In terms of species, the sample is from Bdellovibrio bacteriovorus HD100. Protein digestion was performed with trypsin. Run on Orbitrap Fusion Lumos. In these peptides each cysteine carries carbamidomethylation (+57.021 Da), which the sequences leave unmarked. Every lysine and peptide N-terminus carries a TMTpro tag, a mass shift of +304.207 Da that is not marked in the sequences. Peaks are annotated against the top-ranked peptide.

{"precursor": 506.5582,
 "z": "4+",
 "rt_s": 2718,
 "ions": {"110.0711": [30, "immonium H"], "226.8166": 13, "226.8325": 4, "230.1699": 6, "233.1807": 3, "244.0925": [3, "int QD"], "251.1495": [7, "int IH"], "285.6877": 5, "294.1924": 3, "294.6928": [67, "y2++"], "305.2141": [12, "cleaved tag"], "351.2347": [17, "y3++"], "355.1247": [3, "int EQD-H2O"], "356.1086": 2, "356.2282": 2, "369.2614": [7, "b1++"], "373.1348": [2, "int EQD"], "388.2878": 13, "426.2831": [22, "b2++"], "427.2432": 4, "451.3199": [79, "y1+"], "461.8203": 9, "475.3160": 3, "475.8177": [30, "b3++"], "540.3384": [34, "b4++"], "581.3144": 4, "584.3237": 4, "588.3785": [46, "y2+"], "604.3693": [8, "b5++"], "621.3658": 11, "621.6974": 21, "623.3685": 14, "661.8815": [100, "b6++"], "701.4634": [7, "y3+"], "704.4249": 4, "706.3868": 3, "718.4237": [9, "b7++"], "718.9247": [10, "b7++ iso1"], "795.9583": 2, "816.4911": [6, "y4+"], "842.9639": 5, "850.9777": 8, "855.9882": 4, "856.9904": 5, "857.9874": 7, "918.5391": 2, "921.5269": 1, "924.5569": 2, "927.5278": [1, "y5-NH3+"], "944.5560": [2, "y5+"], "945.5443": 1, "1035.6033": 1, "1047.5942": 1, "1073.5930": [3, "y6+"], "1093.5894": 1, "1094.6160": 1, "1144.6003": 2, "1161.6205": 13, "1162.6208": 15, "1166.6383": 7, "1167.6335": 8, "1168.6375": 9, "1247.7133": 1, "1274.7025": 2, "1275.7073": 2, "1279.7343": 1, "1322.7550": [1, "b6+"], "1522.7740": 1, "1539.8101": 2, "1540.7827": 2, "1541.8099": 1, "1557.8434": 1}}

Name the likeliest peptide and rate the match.
KNVEQDIHK [99%]

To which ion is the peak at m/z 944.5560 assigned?
m/z 944.5560 corresponds to y5+, i.e. the last 5 residues (QDIHK), charge 1+.